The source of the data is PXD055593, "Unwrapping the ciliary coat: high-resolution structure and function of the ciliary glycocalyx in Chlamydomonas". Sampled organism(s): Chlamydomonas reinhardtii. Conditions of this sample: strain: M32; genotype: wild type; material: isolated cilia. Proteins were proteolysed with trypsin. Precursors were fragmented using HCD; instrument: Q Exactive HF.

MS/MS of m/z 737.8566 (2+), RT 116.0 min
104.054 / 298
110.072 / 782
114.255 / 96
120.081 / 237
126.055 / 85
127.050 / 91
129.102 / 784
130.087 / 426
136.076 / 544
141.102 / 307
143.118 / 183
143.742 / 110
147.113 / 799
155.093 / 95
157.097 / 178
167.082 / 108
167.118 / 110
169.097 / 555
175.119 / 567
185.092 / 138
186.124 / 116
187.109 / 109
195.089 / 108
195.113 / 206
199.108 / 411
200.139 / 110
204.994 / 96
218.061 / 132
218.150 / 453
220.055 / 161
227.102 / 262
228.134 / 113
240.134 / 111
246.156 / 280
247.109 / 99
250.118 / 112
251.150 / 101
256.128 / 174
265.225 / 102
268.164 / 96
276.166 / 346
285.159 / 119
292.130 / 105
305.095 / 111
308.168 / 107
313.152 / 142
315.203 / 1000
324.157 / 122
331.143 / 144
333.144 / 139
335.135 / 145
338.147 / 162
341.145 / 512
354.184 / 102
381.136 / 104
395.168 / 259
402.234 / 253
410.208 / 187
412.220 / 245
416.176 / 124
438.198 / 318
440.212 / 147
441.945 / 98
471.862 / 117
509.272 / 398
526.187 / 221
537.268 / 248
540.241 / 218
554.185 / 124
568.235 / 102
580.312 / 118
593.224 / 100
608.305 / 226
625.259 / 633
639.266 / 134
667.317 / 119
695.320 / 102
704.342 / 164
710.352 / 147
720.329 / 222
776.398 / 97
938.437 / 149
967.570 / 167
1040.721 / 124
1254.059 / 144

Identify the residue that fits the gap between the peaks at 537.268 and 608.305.
They sit 71.037 apart, and that matches alanine (A) (residue mass 71.037).

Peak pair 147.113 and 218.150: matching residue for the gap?
The separation is 71.037, consistent with alanine (A) at residue mass 71.037.

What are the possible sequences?
- PPENVAYGNMSPAK - 99%

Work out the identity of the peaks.
y1 (147.11); y2 (218.15); y3 (315.20); y4 (402.23); y7 (704.34); y9 (938.44); b2 (195.11); b3 (324.16); b4 (438.20); b5 (537.27); b6 (608.31); y1-H2O (129.10); y1-NH3 (130.09); y2-H2O (200.14); a2 (167.12); a5 (509.27); a6 (580.31); SPA internal (256.13); AYG internal (292.13); YGN internal (335.14); PEN internal (341.15); PENV internal (440.21); immonium M (104.05); immonium Y (136.08)